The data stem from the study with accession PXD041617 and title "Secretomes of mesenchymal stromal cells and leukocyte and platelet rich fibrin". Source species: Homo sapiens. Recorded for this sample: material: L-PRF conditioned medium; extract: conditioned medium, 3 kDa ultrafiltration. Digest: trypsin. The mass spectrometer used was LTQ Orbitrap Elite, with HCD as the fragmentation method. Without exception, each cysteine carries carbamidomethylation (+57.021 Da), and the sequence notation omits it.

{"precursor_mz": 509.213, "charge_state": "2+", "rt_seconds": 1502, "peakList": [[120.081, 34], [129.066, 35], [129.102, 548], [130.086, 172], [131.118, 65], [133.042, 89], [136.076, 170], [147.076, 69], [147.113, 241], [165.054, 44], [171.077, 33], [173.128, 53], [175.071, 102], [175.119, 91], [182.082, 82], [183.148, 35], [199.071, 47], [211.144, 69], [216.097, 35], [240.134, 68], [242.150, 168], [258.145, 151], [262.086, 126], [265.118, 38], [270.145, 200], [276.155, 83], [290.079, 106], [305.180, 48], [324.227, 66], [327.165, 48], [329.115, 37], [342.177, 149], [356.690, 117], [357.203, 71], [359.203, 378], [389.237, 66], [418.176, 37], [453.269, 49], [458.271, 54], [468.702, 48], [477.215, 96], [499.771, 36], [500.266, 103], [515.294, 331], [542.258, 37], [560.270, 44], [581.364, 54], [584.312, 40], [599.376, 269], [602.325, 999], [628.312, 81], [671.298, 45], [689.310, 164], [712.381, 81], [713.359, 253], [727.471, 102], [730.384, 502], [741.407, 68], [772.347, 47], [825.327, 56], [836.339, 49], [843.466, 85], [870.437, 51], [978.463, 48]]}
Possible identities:
  KGGETSEM[Oxidation]Y | 0.60
Measured neutral mass: 1016.411 Da
Assigned peaks: 136.076 Imm-Y, 182.082 y1, 265.118 y2-CH4SO, 329.115 y2, 477.215 prec-CH4SO 2+, 542.258 b6-H2O, 560.270 b6, 671.298 b7-H2O, 689.310 b7, 772.347 b8-CH4SO, 825.327 y8-CH4SO, 836.339 b8